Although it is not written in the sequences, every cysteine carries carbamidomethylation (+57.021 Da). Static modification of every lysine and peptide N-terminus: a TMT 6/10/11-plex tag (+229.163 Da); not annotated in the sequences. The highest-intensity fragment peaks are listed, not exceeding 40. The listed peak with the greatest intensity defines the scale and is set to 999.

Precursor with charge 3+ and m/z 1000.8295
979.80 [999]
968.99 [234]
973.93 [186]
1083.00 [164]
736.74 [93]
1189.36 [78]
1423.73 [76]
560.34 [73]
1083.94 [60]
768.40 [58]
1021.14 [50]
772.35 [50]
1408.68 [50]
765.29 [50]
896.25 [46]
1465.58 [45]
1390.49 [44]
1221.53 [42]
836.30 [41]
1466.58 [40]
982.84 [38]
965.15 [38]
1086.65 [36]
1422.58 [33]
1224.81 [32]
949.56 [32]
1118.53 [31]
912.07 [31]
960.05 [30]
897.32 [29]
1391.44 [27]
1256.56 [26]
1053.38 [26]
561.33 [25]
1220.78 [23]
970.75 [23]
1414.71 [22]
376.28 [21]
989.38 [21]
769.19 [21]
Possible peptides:
1) CVFEMPNENDKLNDM(ox)EPSK [99%]
Formula: C119[13C]12H209N28[15N]3O42S3; Mass error: +0.7 ppm; Intensity explained: 30%; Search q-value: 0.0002; Taxon: Homo sapiens
Marked peaks:
376.28: y1
560.34: y3
836.30: y5
768.40: y9^2
1118.53: y15^2
1256.56: y17^2
765.29: b4
896.25: b5
1465.58: b10
912.07: b11^2
968.99: b12^2
1083.00: b14^2
561.33: y3 M+1
897.32: b5 M+1
1466.58: b10 M+1

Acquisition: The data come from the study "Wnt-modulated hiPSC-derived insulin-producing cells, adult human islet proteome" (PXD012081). Material from Homo sapiens was analysed. Sample details: run type: fraction series; material: hiPSC-derived pancreatic endocrine cells and adult pancreatic islets (mixed in TMT pool); extract: basic pH reversed-phase peptide fraction. enzyme=trypsin. Acquisition details: instrument Orbitrap Fusion, fragmentation CID. Fragments were measured at unit resolution, so match them within 0.5 m/z.